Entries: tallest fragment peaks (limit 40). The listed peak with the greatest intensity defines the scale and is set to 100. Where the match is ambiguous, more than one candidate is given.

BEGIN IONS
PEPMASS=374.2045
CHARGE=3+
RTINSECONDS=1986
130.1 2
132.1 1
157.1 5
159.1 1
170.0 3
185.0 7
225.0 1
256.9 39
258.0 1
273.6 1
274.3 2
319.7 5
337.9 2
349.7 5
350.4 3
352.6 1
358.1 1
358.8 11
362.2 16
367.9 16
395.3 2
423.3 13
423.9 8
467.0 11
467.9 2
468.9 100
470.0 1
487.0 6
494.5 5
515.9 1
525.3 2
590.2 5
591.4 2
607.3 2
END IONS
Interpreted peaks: 395.3 is y6 2+; 468.9 is y7 2+; 525.3 is y8 2+; 185.0 is b2; 157.1 is a2
Peptide matches:
1. ALFDEELRK: 99%
Precursor mass error: -0.7 ppm; Matched intensity: 41%; Bond coverage: 3 of 8; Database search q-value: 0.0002; Neutral mass: 1119.592 Da

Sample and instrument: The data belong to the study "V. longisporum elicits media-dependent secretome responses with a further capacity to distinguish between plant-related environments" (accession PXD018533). Derived from Verticillium longisporum. Proteins were cut into peptides with trypsin. The instrument was LTQ Orbitrap Velos, and the fragmentation method was CID. The fragment scans are low resolution (about ±0.5 m/z).